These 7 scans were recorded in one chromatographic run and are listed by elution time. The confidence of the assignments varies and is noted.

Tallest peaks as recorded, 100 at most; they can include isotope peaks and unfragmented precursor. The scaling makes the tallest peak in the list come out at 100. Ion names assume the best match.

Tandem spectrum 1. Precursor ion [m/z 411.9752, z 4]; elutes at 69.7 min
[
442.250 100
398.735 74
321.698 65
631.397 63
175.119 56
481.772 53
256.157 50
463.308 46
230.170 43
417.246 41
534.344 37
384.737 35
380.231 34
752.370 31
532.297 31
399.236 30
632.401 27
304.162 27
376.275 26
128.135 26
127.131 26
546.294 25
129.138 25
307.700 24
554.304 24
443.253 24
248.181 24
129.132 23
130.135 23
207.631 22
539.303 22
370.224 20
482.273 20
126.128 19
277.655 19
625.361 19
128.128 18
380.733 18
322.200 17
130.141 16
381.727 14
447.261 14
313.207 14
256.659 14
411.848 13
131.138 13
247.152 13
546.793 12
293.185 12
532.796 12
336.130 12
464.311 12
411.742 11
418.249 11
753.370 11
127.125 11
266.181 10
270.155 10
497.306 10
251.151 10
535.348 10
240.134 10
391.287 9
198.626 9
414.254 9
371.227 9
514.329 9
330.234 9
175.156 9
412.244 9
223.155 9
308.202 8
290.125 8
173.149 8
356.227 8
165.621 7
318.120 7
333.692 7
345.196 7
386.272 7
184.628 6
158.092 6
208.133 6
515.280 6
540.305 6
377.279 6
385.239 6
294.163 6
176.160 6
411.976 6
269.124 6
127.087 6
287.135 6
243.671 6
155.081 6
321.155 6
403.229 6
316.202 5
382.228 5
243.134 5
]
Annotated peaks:
m/z 126.128: tag reporter
m/z 127.125: tag reporter
m/z 127.131: tag reporter
m/z 128.128: tag reporter
m/z 128.135: tag reporter
m/z 129.132: tag reporter
m/z 129.138: tag reporter
m/z 130.135: tag reporter
m/z 130.141: tag reporter
m/z 131.138: tag reporter
m/z 158.092: y1-NH3
m/z 175.119: y1
m/z 230.170: intact tag
m/z 277.655: y4^2
m/z 287.135: y2-NH3
m/z 304.162: y2
m/z 318.120: S(-18.01)EH-H2O internal
m/z 321.155: PGPS(-18.01) internal
m/z 321.698: b3^2
m/z 322.200: b3^2 13C
m/z 336.130: S(-18.01)EH internal
m/z 370.224: b4^2
m/z 386.272: b1
m/z 398.735: b5^2
m/z 399.236: y3-H2O
m/z 411.976: parent^4
m/z 417.246: y3
m/z 418.249: y3 13C
m/z 447.261: b6^2
m/z 481.772: b7^2
m/z 482.273: b7^2 13C
m/z 497.306: b2-NH3
m/z 514.329: b2
m/z 546.294: b8^2
m/z 546.793: b8^2 13C
m/z 554.304: y4
m/z 625.361: b3-NH3
m/z 752.370: y6
m/z 753.370: y6 13C
Match: (+229.16)-RQQPGPS(-18.01)EHIER (prob. 0.85); alternatively (+229.16)-RQQPGPSE(-18.01)HIER (prob. 0.05)

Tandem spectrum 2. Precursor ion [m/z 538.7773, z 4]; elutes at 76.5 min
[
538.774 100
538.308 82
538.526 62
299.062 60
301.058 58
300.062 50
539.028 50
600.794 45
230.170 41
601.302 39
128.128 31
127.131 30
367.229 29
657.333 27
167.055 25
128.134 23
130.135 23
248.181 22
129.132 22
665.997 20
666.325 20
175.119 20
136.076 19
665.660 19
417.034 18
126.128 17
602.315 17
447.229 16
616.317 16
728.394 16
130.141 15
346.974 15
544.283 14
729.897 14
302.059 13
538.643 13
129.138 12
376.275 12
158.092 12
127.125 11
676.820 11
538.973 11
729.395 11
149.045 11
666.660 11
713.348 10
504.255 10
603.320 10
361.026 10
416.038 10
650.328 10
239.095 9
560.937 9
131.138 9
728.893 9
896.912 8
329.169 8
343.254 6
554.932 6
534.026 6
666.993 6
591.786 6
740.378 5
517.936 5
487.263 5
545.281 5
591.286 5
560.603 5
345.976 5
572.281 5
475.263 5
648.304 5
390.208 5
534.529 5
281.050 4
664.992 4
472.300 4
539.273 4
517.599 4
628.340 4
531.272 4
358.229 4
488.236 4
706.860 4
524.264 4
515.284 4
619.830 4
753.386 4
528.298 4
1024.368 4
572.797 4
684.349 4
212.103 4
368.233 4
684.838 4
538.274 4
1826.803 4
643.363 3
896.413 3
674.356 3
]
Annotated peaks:
m/z 126.128: tag reporter
m/z 127.125: tag reporter
m/z 127.131: tag reporter
m/z 128.128: tag reporter
m/z 128.134: tag reporter
m/z 129.132: tag reporter
m/z 129.138: tag reporter
m/z 130.135: tag reporter
m/z 130.141: tag reporter
m/z 131.138: tag reporter
m/z 136.076: Y immonium
m/z 158.092: y1-NH3
m/z 175.119: y1
m/z 212.103: GPG internal
m/z 230.170: intact tag
m/z 343.254: b1
m/z 390.208: y3
m/z 447.229: y4
m/z 472.300: b2
m/z 504.255: y9^2
m/z 517.599: b12^3
m/z 517.936: b12^3 13C
m/z 534.026: parent-H2O^4
m/z 538.526: parent^4
m/z 538.774: parent^4 13C
m/z 539.028: parent^4 13C2
m/z 544.283: y5
m/z 560.603: y16^3
m/z 560.937: y16^3 13C
m/z 572.797: b9^2
m/z 591.286: y11^2
m/z 591.786: y11^2 13C
m/z 616.317: b10^2
m/z 643.363: b4
m/z 648.304: y12^2
m/z 676.820: y13^2
m/z 740.378: y7-NH3
m/z 896.413: y17-NH3^2
m/z 896.912: y17-NH3^2 13C
Match: (+229.16)-LEGNRGNSSSYRGPGQSR with an M+1 precursor (prob. 0.99)

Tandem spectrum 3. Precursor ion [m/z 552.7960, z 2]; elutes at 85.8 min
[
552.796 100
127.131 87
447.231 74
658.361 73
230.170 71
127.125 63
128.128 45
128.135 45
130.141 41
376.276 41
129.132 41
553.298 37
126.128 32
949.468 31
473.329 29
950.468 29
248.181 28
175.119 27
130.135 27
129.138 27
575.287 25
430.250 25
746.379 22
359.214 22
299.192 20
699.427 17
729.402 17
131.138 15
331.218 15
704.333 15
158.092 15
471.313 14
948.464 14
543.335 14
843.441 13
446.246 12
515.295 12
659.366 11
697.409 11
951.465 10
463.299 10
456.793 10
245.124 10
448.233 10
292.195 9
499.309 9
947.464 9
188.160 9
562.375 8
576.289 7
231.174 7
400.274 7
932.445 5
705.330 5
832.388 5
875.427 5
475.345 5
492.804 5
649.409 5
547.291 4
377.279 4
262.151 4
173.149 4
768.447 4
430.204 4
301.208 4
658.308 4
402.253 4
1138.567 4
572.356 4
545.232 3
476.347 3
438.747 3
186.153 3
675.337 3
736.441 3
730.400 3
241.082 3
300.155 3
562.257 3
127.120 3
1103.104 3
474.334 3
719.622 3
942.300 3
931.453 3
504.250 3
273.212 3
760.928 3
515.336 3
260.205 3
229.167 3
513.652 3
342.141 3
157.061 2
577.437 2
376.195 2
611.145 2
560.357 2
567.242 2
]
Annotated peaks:
m/z 126.128: tag reporter
m/z 127.120: tag reporter
m/z 127.125: tag reporter
m/z 127.131: tag reporter
m/z 128.128: tag reporter
m/z 128.135: tag reporter
m/z 129.132: tag reporter
m/z 129.138: tag reporter
m/z 130.135: tag reporter
m/z 130.141: tag reporter
m/z 131.138: tag reporter
m/z 158.092: y1-NH3
m/z 175.119: y1
m/z 230.170: intact tag
m/z 231.174: intact tag 13C
m/z 245.124: y2-NH3
m/z 262.151: y2
m/z 300.155: ALD internal
m/z 331.218: a1
m/z 359.214: b1
m/z 376.195: y3
m/z 402.253: a2
m/z 430.204: y4-NH3
m/z 430.250: b2
m/z 447.231: y4
m/z 448.233: y4 13C
m/z 515.336: a3
m/z 543.335: b3
m/z 545.232: y5-NH3
m/z 552.796: parent^2
m/z 553.298: parent^2 13C
m/z 562.257: y5
m/z 658.361: b4
m/z 659.366: b4 13C
m/z 675.337: y6
m/z 729.402: b5
m/z 730.400: b5 13C
m/z 746.379: y7
m/z 843.441: b6
Match: (+229.16)-EALDANSR (prob. 0.99)

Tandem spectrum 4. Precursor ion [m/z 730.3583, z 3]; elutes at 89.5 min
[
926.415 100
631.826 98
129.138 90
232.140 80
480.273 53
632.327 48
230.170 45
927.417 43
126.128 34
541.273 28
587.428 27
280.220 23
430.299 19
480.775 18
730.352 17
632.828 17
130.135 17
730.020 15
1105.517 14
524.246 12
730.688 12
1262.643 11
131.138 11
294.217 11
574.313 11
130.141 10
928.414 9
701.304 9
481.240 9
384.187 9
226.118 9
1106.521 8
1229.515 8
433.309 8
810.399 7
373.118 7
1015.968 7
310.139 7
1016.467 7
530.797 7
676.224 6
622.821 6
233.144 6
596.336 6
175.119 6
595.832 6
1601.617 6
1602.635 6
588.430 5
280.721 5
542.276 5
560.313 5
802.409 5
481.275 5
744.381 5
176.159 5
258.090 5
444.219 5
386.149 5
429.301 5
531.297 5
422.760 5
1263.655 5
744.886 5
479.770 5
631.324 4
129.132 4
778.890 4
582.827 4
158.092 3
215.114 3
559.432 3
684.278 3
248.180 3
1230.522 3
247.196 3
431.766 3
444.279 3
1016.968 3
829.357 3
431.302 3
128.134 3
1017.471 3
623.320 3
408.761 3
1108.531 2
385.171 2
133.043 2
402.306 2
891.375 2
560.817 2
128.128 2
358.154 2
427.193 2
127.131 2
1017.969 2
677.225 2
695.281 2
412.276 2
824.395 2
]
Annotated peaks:
m/z 126.128: tag reporter
m/z 127.131: tag reporter
m/z 128.128: tag reporter
m/z 128.134: tag reporter
m/z 129.132: tag reporter
m/z 129.138: tag reporter
m/z 130.135: tag reporter
m/z 130.141: tag reporter
m/z 131.138: tag reporter
m/z 133.043: C(cam) immonium
m/z 158.092: y1-NH3
m/z 175.119: y1
m/z 215.114: y2-NH3
m/z 226.118: PQ internal
m/z 230.170: intact tag
m/z 232.140: y2
m/z 233.144: y2 13C
m/z 258.090: PC(+57.02) internal
m/z 294.217: b1^2
m/z 310.139: PPD internal
m/z 373.118: PC(+57.02)D internal
m/z 386.149: PQC(+57.02) internal
m/z 422.760: b3^2
m/z 427.193: y4-NH3
m/z 444.219: y4
m/z 480.273: b4^2
m/z 480.775: b4^2 13C
m/z 481.275: b4^2 13C2
m/z 524.246: y5-NH3
m/z 530.797: b5^2
m/z 531.297: b5^2 13C
m/z 541.273: y5
m/z 542.276: y5 13C
m/z 559.432: a1
m/z 574.313: b6^2
m/z 587.428: b1
m/z 588.430: b1 13C
m/z 622.821: b7-H2O^2
m/z 623.320: b7-H2O^2 13C
m/z 631.826: b7^2
m/z 632.327: b7^2 13C
m/z 632.828: b7^2 13C2
m/z 676.224: PC(+57.02)DTSD internal
m/z 677.225: PC(+57.02)DTSD internal 13C
m/z 684.278: y6-NH3
m/z 695.281: PQC(+57.02)PPD internal
m/z 701.304: y6
m/z 730.020: parent^3
m/z 730.352: parent^3 13C
m/z 730.688: parent^3 13C2
m/z 744.381: b9^2
m/z 744.886: b9^2 13C
m/z 824.395: b10^2
m/z 829.357: y7
m/z 926.415: y8
m/z 927.417: y8 13C
m/z 928.414: y8 13C2
m/z 1229.515: y11
m/z 1230.522: y11 13C
m/z 1262.643: b7
m/z 1263.655: b7 13C
m/z 1601.617: y14
Match: (+229.16)-K(+229.16)PC(+57.02)DTSDPQC(+57.02)PPDGR with an M+1 precursor (prob. 0.99)

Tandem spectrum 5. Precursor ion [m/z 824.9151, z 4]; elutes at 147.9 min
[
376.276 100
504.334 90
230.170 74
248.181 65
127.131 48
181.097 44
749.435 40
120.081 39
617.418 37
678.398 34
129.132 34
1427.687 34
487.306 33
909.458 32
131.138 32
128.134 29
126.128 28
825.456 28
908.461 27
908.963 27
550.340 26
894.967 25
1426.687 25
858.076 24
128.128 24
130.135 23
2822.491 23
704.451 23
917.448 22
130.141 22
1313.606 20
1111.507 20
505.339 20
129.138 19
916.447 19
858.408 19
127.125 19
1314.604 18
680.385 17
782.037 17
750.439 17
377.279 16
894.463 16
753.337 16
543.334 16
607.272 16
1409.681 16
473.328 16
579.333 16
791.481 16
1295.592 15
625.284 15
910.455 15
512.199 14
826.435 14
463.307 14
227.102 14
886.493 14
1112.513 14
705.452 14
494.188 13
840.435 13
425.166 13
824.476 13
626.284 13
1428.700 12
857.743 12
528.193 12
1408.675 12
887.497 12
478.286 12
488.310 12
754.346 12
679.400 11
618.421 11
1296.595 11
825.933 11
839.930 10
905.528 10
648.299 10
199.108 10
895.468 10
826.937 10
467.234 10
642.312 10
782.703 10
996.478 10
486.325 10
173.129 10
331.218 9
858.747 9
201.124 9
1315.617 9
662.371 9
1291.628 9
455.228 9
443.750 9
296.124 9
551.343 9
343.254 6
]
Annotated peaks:
m/z 120.081: F immonium
m/z 126.128: tag reporter
m/z 127.125: tag reporter
m/z 127.131: tag reporter
m/z 128.128: tag reporter
m/z 128.134: tag reporter
m/z 129.132: tag reporter
m/z 129.138: tag reporter
m/z 130.135: tag reporter
m/z 130.141: tag reporter
m/z 131.138: tag reporter
m/z 230.170: intact tag
m/z 331.218: b1
m/z 376.276: y1
m/z 377.279: y1 13C
m/z 478.286: b2
m/z 486.325: y2-H2O
m/z 487.306: y2-NH3
m/z 488.310: y2-NH3 13C
m/z 504.334: y2
m/z 505.339: y2 13C
m/z 579.333: b3
m/z 617.418: y3
m/z 618.421: y3 13C
m/z 662.371: b4-H2O
m/z 680.385: b4
m/z 704.451: y4
m/z 705.452: y4 13C
m/z 791.481: y5
m/z 905.528: y6
m/z 996.478: b7
m/z 1111.507: b8
m/z 1112.513: b8 13C
m/z 1295.592: b10-H2O
m/z 1296.595: b10-H2O 13C
m/z 1313.606: b10
m/z 1314.604: b10 13C
m/z 1315.617: b10 13C2
m/z 1408.675: b11-H2O
m/z 1409.681: b11-H2O 13C
m/z 1426.687: b11
m/z 1427.687: b11 13C
m/z 1428.700: b11 13C2
Match: (+229.16)-TFTTNDSDTTIPM(+15.99)DESLQFNSSLQK(+229.16) with an M+2 precursor (prob. 0.75); alternatively (+229.16)-TFTTNDSDTTIP(+15.99)MDESLQFNSSLQK(+229.16) with an M+2 precursor (prob. 0.10)

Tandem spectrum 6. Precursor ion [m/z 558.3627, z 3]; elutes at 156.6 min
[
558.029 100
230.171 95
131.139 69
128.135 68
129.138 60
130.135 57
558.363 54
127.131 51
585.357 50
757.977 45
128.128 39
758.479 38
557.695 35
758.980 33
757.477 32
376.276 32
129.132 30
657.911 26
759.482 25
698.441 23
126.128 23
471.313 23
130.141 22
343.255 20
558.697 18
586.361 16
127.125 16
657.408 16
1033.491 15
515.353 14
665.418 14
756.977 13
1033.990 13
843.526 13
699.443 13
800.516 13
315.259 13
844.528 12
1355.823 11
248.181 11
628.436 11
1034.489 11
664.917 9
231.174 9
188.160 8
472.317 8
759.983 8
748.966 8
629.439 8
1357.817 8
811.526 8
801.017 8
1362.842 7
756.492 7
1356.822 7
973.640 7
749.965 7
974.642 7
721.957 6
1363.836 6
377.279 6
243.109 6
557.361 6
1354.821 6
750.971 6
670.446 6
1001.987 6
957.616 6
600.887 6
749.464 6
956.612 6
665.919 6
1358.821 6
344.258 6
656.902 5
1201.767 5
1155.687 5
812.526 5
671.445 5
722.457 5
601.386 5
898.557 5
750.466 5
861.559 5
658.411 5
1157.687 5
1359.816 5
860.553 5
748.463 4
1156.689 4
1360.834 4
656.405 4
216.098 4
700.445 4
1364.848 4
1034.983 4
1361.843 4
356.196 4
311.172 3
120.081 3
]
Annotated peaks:
m/z 126.128: tag reporter
m/z 127.125: tag reporter
m/z 127.131: tag reporter
m/z 128.128: tag reporter
m/z 128.135: tag reporter
m/z 129.132: tag reporter
m/z 129.138: tag reporter
m/z 130.135: tag reporter
m/z 130.141: tag reporter
m/z 131.139: tag reporter
m/z 230.171: intact tag
m/z 231.174: intact tag 13C
m/z 315.259: a1
m/z 343.255: b1
m/z 344.258: b1 13C
m/z 356.196: QNI internal
m/z 376.276: y1
m/z 377.279: y1 13C
m/z 471.313: b2
m/z 472.317: b2 13C
m/z 515.353: y2-NH3
m/z 557.695: parent^3
m/z 558.029: parent^3 13C
m/z 558.363: parent^3 13C2
m/z 558.697: parent^3 13C3
m/z 585.357: b3
m/z 586.361: b3 13C
m/z 600.887: y8^2
m/z 601.386: y8^2 13C
m/z 628.436: y3-NH3
m/z 629.439: y3-NH3 13C
m/z 656.405: y9-NH3^2
m/z 656.902: y9-NH3^2 13C
m/z 657.408: y9-NH3^2 13C2
m/z 664.917: y9^2
m/z 665.418: y9^2 13C
m/z 665.919: y9^2 13C2
m/z 670.446: a4
m/z 671.445: a4 13C
m/z 698.441: b4
m/z 699.443: b4 13C
m/z 700.445: b4 13C2
m/z 756.492: y4-NH3
m/z 811.526: b5
m/z 812.526: b5 13C
m/z 843.526: y5-NH3
m/z 844.528: y5-NH3 13C
m/z 860.553: y5
m/z 861.559: y5 13C
m/z 898.557: b6
m/z 956.612: y6-NH3
m/z 957.616: y6-NH3 13C
m/z 973.640: y6
m/z 974.642: y6 13C
Match: (+229.16)-LQNILSQLRK(+229.16) with an M+2 precursor (prob. 0.99)

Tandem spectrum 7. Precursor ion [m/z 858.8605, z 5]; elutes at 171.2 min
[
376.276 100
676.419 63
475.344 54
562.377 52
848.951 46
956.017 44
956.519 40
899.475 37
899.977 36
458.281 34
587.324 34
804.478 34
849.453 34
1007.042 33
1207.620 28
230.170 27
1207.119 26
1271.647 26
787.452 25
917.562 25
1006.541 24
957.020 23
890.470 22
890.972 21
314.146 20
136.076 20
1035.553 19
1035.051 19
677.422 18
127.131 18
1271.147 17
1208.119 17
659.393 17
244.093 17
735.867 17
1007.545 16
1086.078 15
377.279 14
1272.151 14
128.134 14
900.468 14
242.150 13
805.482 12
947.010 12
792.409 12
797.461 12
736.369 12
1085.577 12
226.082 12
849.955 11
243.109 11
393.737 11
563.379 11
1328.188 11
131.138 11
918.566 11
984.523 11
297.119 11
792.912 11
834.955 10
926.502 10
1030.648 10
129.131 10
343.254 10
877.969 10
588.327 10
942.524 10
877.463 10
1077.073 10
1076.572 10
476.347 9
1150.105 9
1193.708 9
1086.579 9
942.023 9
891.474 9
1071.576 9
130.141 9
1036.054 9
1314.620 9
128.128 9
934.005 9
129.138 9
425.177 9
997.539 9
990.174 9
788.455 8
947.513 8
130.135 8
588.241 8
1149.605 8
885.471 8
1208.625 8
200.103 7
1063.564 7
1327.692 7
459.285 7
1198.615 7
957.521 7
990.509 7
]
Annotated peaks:
m/z 127.131: tag reporter
m/z 128.128: tag reporter
m/z 128.134: tag reporter
m/z 129.131: tag reporter
m/z 129.138: tag reporter
m/z 130.135: tag reporter
m/z 130.141: tag reporter
m/z 131.138: tag reporter
m/z 136.076: Y immonium
m/z 200.103: AQ internal
m/z 230.170: intact tag
m/z 242.150: QI internal
m/z 243.109: QN internal
m/z 244.093: QD internal
m/z 314.146: QNA internal
m/z 343.254: b1
m/z 376.276: y1
m/z 377.279: y1 13C
m/z 393.737: y5-H2O^2
m/z 458.281: b2
m/z 459.285: b2 13C
m/z 475.344: y2
m/z 476.347: y2 13C
m/z 562.377: y3
m/z 563.379: y3 13C
m/z 587.324: b3
m/z 588.327: b3 13C
m/z 659.393: y4-NH3
m/z 676.419: y4
m/z 677.422: y4 13C
m/z 735.867: b11^2
m/z 736.369: b11^2 13C
m/z 787.452: y5-NH3
m/z 788.455: y5-NH3 13C
m/z 792.409: b12^2
m/z 792.912: b12^2 13C
m/z 797.461: b5
m/z 804.478: y5
m/z 805.482: y5 13C
m/z 848.951: b13^2
m/z 849.453: b13^2 13C
m/z 849.955: b13^2 13C2
m/z 890.470: b14-H2O^2
m/z 890.972: b14-H2O^2 13C
m/z 891.474: b14-H2O^2 13C2
m/z 899.475: b14^2
m/z 899.977: b14^2 13C
m/z 917.562: y6
m/z 918.566: y6 13C
m/z 926.502: b6
m/z 947.010: b15-H2O^2
m/z 947.513: b15-H2O^2 13C
m/z 956.017: b15^2
m/z 956.519: b15^2 13C
m/z 957.020: b15^2 13C2
m/z 957.521: b15^2 13C3
m/z 997.539: b16-H2O^2
m/z 1006.541: b16^2
m/z 1007.042: b16^2 13C
m/z 1007.545: b16^2 13C2
m/z 1030.648: y7
m/z 1035.051: b17^2
m/z 1035.553: b17^2 13C
m/z 1036.054: b17^2 13C2
m/z 1076.572: b18-H2O^2
m/z 1077.073: b18-H2O^2 13C
m/z 1085.577: b18^2
m/z 1086.078: b18^2 13C
m/z 1086.579: b18^2 13C2
m/z 1149.605: b19^2
m/z 1150.105: b19^2 13C
m/z 1193.708: y8
m/z 1198.615: b20-NH3^2
m/z 1207.119: b20^2
m/z 1207.620: b20^2 13C
m/z 1208.119: b20^2 13C2
m/z 1208.625: b20^2 13C3
m/z 1271.147: b21^2
m/z 1271.647: b21^2 13C
m/z 1272.151: b21^2 13C2
m/z 1314.620: b10
m/z 1327.692: b22^2
m/z 1328.188: b22^2 13C
Match: (+229.16)-IDEPLEGSEDRIITITGTQDQIQNAQYLLQNSVK(+229.16) with an M+2 precursor (prob. 0.90); alternatively (+229.16)-IDEPLEGSEDRIITITGTQDQIQN(+0.98)AQYLLQNSVK(+229.16) with an M+1 precursor (prob. 0.05)

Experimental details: The analysed material came from Homo sapiens. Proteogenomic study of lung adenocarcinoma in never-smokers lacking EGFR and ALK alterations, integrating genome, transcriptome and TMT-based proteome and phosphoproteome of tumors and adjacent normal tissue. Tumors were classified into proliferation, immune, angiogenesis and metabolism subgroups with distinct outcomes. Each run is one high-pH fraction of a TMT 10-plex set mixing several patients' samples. Sample conditions: material: lung tissue; clinical group: never-smoker lung adenocarcinoma without EGFR or ALK alteration; extract: tryptic peptides, high-pH reversed-phase fraction, global proteome; fraction: 12. The protein sample was treated with trypsin for digestion. Peptides were fragmented with HCD and the spectra were recorded on Q Exactive.